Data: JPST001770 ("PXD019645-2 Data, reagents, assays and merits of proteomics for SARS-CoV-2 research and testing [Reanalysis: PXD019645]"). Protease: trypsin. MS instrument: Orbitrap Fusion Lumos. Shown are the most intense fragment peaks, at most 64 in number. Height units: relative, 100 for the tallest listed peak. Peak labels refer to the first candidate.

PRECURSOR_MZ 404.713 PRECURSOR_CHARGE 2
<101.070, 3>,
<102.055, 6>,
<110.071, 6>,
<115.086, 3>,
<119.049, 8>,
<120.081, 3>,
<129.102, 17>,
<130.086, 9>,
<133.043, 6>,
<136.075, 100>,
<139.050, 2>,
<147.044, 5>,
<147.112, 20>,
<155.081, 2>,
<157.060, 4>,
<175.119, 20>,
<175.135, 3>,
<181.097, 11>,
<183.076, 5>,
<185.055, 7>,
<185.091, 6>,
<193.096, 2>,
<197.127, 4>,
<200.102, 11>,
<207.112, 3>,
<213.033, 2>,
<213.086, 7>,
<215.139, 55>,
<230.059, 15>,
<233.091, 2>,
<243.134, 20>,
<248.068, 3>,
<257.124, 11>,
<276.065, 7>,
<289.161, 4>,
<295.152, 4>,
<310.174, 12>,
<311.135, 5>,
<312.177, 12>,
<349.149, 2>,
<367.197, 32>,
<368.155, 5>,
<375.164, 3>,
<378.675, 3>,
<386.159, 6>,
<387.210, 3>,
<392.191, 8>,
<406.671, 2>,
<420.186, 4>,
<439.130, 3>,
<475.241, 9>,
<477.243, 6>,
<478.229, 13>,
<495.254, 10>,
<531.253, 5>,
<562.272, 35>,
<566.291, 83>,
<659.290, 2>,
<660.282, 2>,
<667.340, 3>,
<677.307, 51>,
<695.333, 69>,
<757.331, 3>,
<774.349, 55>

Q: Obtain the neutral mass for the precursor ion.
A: From (m/z − 1.00728) × 2 we get 807.411 Da.

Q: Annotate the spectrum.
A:
- 147.11: y1
- 310.17: y2
- 367.20: y3
- 495.25: y4
- 566.29: y5
- 695.33: y6
- 243.13: b2
- 129.10: y1-H2O
- 130.09: y1-NH3
- 477.24: y4-H2O
- 478.23: y4-NH3
- 215.14: a2
- 200.10: AQ internal
- 257.12: AQG internal
- 349.15: QGY internal
- 420.19: AQGY internal
- 101.07: imm(Q)
- 102.06: imm(E)
- 136.08: imm(Y)

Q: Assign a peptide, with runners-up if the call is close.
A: LEAQGYK
Probability: 99%
Other possibilities: none